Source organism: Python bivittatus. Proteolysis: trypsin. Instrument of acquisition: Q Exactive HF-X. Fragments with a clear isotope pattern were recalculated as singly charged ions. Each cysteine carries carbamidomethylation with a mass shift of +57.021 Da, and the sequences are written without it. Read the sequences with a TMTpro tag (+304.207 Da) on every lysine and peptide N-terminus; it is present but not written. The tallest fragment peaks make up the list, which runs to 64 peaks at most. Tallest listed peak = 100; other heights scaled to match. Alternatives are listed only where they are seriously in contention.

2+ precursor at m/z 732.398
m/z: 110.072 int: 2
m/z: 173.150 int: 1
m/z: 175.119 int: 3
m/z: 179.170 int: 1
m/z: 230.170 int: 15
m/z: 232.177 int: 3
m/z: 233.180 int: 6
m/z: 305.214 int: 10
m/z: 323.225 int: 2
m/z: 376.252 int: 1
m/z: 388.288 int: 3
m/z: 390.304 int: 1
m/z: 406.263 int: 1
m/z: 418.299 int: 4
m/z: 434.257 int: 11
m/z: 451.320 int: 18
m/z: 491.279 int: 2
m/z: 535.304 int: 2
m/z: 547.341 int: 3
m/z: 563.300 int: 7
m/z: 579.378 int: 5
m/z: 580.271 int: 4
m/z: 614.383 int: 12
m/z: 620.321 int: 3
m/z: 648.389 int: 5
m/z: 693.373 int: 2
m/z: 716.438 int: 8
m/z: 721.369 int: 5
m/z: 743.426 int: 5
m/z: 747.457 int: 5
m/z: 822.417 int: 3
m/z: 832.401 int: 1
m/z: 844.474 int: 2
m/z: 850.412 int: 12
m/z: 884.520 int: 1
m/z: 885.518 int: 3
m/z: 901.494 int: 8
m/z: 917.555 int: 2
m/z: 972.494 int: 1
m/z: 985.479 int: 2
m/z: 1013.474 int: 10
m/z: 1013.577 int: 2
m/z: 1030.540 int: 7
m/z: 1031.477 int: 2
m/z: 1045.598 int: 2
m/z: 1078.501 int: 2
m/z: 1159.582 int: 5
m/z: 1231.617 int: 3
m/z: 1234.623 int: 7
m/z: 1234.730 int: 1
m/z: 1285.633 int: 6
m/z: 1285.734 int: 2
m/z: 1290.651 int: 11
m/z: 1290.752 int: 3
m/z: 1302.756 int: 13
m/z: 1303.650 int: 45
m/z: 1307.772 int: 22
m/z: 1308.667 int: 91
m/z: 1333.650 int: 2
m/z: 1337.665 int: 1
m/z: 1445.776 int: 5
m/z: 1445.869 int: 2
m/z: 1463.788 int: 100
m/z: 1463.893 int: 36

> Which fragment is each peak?
451.320 -> y1, 614.383 -> y2, 743.426 -> y3, 844.474 -> y4, 901.494 -> y5, 1030.540 -> y6, 434.257 -> b1, 563.300 -> b2, 620.321 -> b3, 721.369 -> b4, 850.412 -> b5, 1013.474 -> b6, 832.401 -> b5-18, 406.263 -> a1, 535.304 -> a2, 693.373 -> a4, 822.417 -> a5, 985.479 -> a6, 1463.788 -> prec, 305.214 -> intact tag

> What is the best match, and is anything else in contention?
EEGTEYK (0.99)

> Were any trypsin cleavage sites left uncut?
Count: 0.

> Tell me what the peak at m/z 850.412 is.
The m/z 850.412 peak is b5, meaning the first 5 residues (EEGTE), charge 1+.